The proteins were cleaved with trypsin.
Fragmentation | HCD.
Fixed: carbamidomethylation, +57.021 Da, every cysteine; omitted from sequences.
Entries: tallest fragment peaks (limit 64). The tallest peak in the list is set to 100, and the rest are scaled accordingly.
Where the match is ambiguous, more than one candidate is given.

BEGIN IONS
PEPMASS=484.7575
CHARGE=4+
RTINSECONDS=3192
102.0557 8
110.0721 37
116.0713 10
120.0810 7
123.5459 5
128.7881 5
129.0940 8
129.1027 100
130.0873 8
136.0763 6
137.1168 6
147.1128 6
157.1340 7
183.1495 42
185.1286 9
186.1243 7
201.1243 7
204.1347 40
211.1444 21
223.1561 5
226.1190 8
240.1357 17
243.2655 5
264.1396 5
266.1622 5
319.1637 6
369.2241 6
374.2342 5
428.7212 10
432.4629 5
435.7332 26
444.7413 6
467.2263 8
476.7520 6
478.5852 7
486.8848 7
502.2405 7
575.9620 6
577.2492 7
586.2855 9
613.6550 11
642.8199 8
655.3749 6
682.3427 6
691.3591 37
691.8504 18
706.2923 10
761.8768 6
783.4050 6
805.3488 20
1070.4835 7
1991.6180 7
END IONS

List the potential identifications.
PLSEKPITHKVEEEDGK [very high, 99%]

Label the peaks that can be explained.
ion	m/z
y1	147.1128
y2	204.1347
y3	319.1637
y5	577.2492
y6	706.2923
y7	805.3488
y8^2	467.2263
y10^2	586.2855
y11^2	642.8199
y12^2	691.3591
y15^3	575.9620
y16^3	613.6550
b2	211.1444
y1-H2O	129.1027
y1-NH3	130.0873
y2-H2O	186.1243
y12-H2O^2	682.3427
a2	183.1495
int LS	201.1243
int HK	266.1622
imm. E	102.0557
imm. H	110.0721

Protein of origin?
Solute carrier family 12 member 2 (SLC12A2, P55011), residues 967 to 983.